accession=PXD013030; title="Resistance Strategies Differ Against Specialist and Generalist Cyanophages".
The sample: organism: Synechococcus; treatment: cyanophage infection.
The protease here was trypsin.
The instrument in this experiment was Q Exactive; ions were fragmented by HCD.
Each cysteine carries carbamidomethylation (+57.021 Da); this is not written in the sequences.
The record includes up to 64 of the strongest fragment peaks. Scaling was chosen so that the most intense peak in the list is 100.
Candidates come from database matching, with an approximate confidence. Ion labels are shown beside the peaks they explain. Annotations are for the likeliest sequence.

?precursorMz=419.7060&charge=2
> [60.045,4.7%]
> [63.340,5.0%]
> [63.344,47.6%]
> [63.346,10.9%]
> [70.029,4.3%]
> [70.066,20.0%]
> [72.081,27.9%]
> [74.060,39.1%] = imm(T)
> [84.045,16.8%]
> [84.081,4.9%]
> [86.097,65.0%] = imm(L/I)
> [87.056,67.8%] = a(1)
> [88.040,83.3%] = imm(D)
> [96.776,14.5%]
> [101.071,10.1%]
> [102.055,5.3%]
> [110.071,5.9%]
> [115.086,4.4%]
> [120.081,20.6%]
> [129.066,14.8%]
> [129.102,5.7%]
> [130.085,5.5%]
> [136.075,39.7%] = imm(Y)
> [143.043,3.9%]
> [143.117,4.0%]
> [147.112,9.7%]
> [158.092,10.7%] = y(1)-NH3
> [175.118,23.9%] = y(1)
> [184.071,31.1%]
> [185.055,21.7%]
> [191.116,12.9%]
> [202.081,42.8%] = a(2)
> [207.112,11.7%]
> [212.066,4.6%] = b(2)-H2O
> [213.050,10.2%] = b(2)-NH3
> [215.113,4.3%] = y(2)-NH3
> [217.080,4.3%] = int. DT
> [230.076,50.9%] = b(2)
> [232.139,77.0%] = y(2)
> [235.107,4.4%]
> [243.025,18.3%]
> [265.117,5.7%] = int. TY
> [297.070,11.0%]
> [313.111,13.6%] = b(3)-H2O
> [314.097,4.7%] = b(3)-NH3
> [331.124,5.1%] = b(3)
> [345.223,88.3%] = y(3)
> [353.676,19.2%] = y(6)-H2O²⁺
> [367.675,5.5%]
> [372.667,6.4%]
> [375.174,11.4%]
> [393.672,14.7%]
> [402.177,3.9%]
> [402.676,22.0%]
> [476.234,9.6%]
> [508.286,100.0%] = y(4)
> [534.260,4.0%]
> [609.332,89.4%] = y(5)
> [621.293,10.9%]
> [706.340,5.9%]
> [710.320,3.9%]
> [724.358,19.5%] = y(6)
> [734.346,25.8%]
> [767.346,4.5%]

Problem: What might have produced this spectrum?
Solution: NDTYLGR [99%]

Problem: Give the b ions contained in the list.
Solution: b2 and b3.

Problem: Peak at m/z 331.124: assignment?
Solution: At m/z 331.124: b(3), corresponding to the first 3 residues (NDT), charge 1+.

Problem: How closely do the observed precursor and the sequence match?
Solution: Calculated m/z 419.7063 implies an error of -0.8 ppm.